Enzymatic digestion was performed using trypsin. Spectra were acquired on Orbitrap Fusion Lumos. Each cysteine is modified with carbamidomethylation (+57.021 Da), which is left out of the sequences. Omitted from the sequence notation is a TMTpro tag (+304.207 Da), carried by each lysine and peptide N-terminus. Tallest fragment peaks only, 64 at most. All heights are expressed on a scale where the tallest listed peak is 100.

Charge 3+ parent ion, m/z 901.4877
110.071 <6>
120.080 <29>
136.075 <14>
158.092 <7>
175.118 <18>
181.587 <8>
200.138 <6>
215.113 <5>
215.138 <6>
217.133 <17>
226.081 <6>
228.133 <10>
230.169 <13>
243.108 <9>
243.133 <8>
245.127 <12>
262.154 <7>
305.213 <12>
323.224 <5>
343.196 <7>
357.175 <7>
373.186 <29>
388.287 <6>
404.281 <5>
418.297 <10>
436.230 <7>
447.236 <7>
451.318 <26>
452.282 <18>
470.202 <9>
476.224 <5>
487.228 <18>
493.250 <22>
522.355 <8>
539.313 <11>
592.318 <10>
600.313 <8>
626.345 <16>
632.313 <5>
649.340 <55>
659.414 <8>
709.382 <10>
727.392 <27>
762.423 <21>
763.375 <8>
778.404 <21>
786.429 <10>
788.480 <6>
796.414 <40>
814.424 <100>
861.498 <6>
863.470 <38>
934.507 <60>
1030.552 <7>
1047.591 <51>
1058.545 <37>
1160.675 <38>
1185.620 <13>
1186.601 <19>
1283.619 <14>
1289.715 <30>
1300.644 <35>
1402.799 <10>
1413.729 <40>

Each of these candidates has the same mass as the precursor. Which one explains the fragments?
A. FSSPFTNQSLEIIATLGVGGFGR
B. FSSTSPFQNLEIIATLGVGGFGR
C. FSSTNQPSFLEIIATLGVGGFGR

Candidate B: FSSTSPFQNLEIIATLGVGGFGR.

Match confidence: 99%
Fragment ions: 175.118 y1, 436.230 y4, 493.250 y5, 592.318 y6, 649.340 y7, 762.423 y8, 863.470 y9, 934.507 y10, 1047.591 y11, 1160.675 y12, 1289.715 y13, 1402.799 y14, 452.282 b1, 539.313 b2, 626.345 b3, 727.392 b4, 814.424 b5, 1058.545 b7, 1186.601 b8, 1300.644 b9, 1413.729 b10, 158.092 y1-NH3, 215.113 y2-NH3, 476.224 y5-NH3, 632.313 y7-NH3, 709.382 b4-H2O, 796.414 b5-H2O, 1283.619 b9-NH3, 786.429 a5, 1030.552 a7, 200.138 int(NL-CO), 215.138 int(TL), 217.133 int(PF-CO), 228.133 int(NL), 243.108 int(QN), 243.133 int(LE), 245.127 int(PF), 343.196 int(ATLG), 357.175 int(NLE), 373.186 int(PFQ), 487.228 int(PFQN), 600.313 int(PFQNL), 120.080 imm. F, 305.213 cleaved tag